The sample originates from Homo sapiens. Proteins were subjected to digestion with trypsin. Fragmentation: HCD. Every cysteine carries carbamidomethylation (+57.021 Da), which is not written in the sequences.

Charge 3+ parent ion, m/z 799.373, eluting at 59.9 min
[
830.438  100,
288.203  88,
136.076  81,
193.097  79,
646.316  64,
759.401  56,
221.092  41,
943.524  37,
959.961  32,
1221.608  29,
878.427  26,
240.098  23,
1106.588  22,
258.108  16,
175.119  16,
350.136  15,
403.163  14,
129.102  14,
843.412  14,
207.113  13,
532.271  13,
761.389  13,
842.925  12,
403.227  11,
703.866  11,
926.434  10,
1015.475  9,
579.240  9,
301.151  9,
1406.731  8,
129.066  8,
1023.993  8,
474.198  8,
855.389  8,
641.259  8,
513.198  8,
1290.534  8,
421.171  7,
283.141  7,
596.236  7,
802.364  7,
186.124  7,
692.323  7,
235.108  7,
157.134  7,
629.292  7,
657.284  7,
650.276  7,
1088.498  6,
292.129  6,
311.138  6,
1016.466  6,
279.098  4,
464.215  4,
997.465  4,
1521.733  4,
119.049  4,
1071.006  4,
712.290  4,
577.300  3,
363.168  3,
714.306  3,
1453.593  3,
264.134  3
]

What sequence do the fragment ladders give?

A precursor at m/z 799.373 with charge 3+ means a neutral mass of 2395.097 Da.

y ladder, read from the C-terminal end, beginning with water plus a proton (19.018):
y1 175.119: +156.101 = R
y2 288.203: +113.084 = L/I
y3 403.227: +115.024 = D
y4 532.271: +129.044 = E
y5 646.316: +114.045 = N
y6 759.401: +113.085 = L/I
y7 830.438: +71.037 = A
y8 943.524: +113.086 = L/I
y9 1106.588: +163.064 = Y
y10 1221.608: +115.020 = D
y12 1406.731: +185.123 = perhaps G + K (order unknown)
Intact peptide (MH+) less the final y ion: 989.37 = an unassigned stretch

b ladder (N-terminus first), start = proton (1.007):
b2 221.092: +220.085 = perhaps G + Y (order unknown)
b3 350.136: +129.044 = E
b5 641.259: +291.123 = perhaps Q + Y (order unknown)
b6 712.290: +71.031 = A
b ion 1290.534: +578.244 = an unassigned stretch
b ion 1453.593: +163.059 = Y

b 712.290 plus y 1406.731 differs from the neutral mass plus two protons by 278.09 = perhaps D + Y, or F + M, or M + M(+15.99) (order unknown)

These singly charged ions give only part of the sequence: [gap 220.085]E[gap 291.123]A[gap 278.09][gap 185.123]DYLALNEDLR. Read L as L or I.

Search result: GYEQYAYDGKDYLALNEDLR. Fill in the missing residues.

GY weighs 220.085, for the gap of 220.085.
QY weighs 291.122, for the gap of 291.123.
YD weighs 278.090, for the gap of 278.09.
GK weighs 185.116, for the gap of 185.123.
Its calculated mass is 2395.097 Da, and the precursor gives 2395.097.

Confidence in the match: 0.99
Interpreted peaks: 175.12 is y1, 288.20 is y2, 403.23 is y3, 532.27 is y4, 646.32 is y5, 759.40 is y6, 830.44 is y7, 943.52 is y8, 1106.59 is y9, 1221.61 is y10, 1406.73 is y12, 703.87 is y12^2, 1521.73 is y13, 761.39 is y13^2, 842.93 is y14^2, 878.43 is y15^2, 959.96 is y16^2, 1023.99 is y17^2, 1088.50 is y18^2, 221.09 is b2, 350.14 is b3, 641.26 is b5, 712.29 is b6, 1290.53 is b11, 1453.59 is b12, 629.29 is y5-NH3, 1015.48 is y17-NH3^2, 579.24 is b10-H2O^2, 193.10 is a2, 186.12 is int. GK, 207.11 is int. YA-CO, 235.11 is int. YA, 240.10 is int. EQ-H2O, 258.11 is int. EQ, 264.13 is int. QY-CO, 279.10 is int. YD, 292.13 is int. QY, 301.15 is int. DGK, 363.17 is int. QYA, 403.16 is int. YEQ-H2O, 421.17 is int. YEQ, 464.22 is int. YDGK, 513.20 is int. YAYD, 136.08 is Y immonium